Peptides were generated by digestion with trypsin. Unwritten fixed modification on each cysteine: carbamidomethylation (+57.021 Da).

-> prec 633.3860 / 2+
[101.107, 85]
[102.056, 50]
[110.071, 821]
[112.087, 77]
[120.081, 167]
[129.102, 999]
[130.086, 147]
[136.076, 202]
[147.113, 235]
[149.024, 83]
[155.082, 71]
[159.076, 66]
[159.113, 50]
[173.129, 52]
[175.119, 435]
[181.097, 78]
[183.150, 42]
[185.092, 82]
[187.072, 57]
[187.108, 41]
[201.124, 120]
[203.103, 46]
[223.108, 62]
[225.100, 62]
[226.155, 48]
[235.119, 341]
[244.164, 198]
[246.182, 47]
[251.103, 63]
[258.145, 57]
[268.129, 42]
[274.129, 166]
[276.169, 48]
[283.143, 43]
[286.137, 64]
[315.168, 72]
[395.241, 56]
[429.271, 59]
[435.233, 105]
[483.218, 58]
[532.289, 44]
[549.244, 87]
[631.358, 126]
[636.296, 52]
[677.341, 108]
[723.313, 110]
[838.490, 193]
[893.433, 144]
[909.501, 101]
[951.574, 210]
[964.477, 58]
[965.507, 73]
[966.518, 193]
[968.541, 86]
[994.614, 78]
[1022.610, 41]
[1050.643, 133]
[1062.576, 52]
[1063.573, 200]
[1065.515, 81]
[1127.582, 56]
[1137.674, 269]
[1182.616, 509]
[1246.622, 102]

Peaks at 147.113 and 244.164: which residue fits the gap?
Taking the difference yields 97.051, in agreement with proline (P), residue mass 97.053.

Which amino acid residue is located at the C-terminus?
Residue: lysine (K).

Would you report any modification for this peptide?
The answer is no.

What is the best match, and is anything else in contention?
KSVINNRPLPK (very high)

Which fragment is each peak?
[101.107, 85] a_1
[102.056, 50] ?
[110.071, 821] ?
[112.087, 77] imm(R-17)
[120.081, 167] ?
[129.102, 999] y_1-18
[130.086, 147] y_1-17
[136.076, 202] ?
[147.113, 235] y_1
[149.024, 83] ?
[155.082, 71] ?
[159.076, 66] ?
[159.113, 50] ?
[173.129, 52] ?
[175.119, 435] ?
[181.097, 78] ?
[183.150, 42] ?
[185.092, 82] ?
[187.072, 57] ?
[187.108, 41] ?
[201.124, 120] ?
[203.103, 46] ?
[223.108, 62] ?
[225.100, 62] ?
[226.155, 48] y_2-18
[235.119, 341] ?
[244.164, 198] y_2
[246.182, 47] ?
[251.103, 63] ?
[258.145, 57] ?
[268.129, 42] ?
[274.129, 166] ?
[276.169, 48] ?
[283.143, 43] ?
[286.137, 64] ?
[315.168, 72] ?
[395.241, 56] ?
[429.271, 59] ?
[435.233, 105] ?
[483.218, 58] ?
[532.289, 44] ?
[549.244, 87] ?
[631.358, 126] ?
[636.296, 52] ?
[677.341, 108] ?
[723.313, 110] ?
[838.490, 193] y_7
[893.433, 144] ?
[909.501, 101] ?
[951.574, 210] y_8
[964.477, 58] ?
[965.507, 73] ?
[966.518, 193] ?
[968.541, 86] ?
[994.614, 78] a_9
[1022.610, 41] b_9
[1050.643, 133] y_9
[1062.576, 52] ?
[1063.573, 200] ?
[1065.515, 81] ?
[1127.582, 56] ?
[1137.674, 269] y_10
[1182.616, 509] ?
[1246.622, 102] ?

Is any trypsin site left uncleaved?
Missed after K1; count 1.

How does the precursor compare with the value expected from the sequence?
The theoretical value, m/z 633.3881, yields a relative error of -3.2 ppm.

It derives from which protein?
Tegumental antigen (SmTAL5, I4EC24), residues 74 to 84 (other genes whose proteins hold it: 1).

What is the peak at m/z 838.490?
m/z 838.490 = y_7; the last 7 residues (NNRPLPK), charge 1+.